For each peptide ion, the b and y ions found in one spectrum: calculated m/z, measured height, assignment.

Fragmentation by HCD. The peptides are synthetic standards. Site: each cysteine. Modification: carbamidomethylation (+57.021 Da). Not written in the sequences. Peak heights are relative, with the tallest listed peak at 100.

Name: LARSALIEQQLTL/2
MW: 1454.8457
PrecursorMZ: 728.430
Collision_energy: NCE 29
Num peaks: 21
132.102 6 y(1)+
185.128 3 b(2)+
233.150 65 y(2)+
341.230 8 b(3)+
346.234 7 y(3)+
363.237 4 b(7)++
427.758 17 b(8)++
428.262 8 b(4)+
474.292 5 y(4)+
491.788 38 b(9)++
555.817 63 b(10)++
602.351 2 y(5)+
612.383 56 b(6)+
662.883 26 b(12)++
725.467 100 b(7)+
731.393 1 y(6)+
854.509 64 b(8)+
982.568 46 b(9)+
1110.627 59 b(10)+
1223.711 34 b(11)+
1324.758 2 b(12)+

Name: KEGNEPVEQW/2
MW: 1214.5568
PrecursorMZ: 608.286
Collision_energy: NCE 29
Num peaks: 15
205.097 100 y(1)+
258.145 4 b(2)+
328.156 16 b(6)++
333.156 29 y(2)+
377.690 4 b(7)++
429.209 6 b(4)+
442.211 10 b(8)++
462.198 6 y(3)+
506.241 4 b(9)++
558.252 67 b(5)+
655.305 9 b(6)+
658.320 25 y(5)+
754.373 91 b(7)+
883.416 73 b(8)+
1011.474 71 b(9)+

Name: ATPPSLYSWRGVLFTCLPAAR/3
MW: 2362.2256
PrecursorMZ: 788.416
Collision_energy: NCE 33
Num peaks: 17
173.092 7 b(2)+
175.119 8 y(1)+
414.246 14 y(4)+
527.330 3 y(5)+
680.880 2 y(12)++
687.361 8 y(6)+
773.919 5 y(13)++
788.408 25 y(7)+
817.435 15 y(14)++
898.967 29 y(15)++
935.477 8 y(8)+
955.509 17 y(16)++
999.025 42 y(17)++
1047.551 100 y(18)++
1048.561 58 y(9)+
1096.078 32 y(19)++
1204.651 3 y(11)+

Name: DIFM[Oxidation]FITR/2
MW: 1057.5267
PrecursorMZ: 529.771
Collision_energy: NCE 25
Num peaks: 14
175.119 5 y(1)+
229.118 31 b(2)+
276.167 15 y(2)+
342.181 2 y(5)++
376.187 10 b(3)+
389.251 11 y(3)+
415.715 100 y(6)++
472.257 3 y(7)++
523.222 7 b(4)+
536.319 38 y(4)+
670.291 3 b(5)+
683.354 30 y(5)+
783.375 1 b(6)+
830.423 66 y(6)+

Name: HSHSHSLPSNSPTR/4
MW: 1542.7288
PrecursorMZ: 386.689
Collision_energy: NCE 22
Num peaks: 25
175.119 9 y(1)+
187.113 20 y(3)++
225.098 5 b(2)+
230.629 8 y(4)++
262.793 1 b(7)+++
276.167 21 y(2)+
293.628 5 b(5)++
295.144 2 b(8)+++
324.155 1 b(9)+++
337.144 15 b(6)++
362.169 5 b(10)+++
373.219 100 y(3)+
379.693 12 y(7)++
391.179 6 b(11)+++
393.686 57 b(7)++
442.212 6 b(8)++
449.189 2 b(4)+
460.251 25 y(4)+
485.728 23 b(9)++
542.750 41 b(10)++
574.294 7 y(5)+
586.248 5 b(5)+
673.280 3 b(6)+
758.379 2 y(7)+
786.364 17 b(7)+